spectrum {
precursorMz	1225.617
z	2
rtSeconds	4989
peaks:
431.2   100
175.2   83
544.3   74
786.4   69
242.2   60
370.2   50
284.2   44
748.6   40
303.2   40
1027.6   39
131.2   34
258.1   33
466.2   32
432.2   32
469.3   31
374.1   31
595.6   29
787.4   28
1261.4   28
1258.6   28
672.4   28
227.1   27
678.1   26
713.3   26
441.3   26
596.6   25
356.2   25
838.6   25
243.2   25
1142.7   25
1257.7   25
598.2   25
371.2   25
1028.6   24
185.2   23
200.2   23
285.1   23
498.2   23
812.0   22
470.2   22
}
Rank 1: LQQAGPEIENLDDQINQLGAQR
Match confidence: 99%
Could also be: n/a
Modifications: none
Calculated mass: 2449.2197 Da
Share of listed intensity explained: 56%
Cleavages seen: 14 of 21
Protein match: Nuclease (MSMEI_0363, I7G300)
Location: 300-321
Measured neutral mass: 2449.219 Da
Ion assignments: 431.2 (y4) | 175.2 (y1) | 544.3 (y5) | 786.4 (y7) | 242.2 (b2) | 370.2 (b3) | 303.2 (y2) | 1027.6 (y9) | 432.2 (y4 isotope) | 374.1 (y3) | 787.4 (y7 isotope) | 672.4 (y6) | 441.3 (b4) | 356.2 (y3-H2O) | 1142.7 (y10) | 1257.7 (y11) | 1028.6 (y9 isotope) | 498.2 (b5)

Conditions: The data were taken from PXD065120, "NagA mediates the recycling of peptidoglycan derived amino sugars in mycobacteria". The sample derives from Mycolicibacterium smegmatis. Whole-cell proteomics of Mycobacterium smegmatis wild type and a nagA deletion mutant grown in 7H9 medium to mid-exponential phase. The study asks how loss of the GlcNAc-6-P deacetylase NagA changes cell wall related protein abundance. Conditions of this sample: material: whole cells; medium: Middlebrook 7H9; time: mid-exponential phase (OD600 0.8); genotype: wild type. Digest: trypsin. Instrument | Orbitrap Fusion. Fragment tolerance: 0.5 m/z.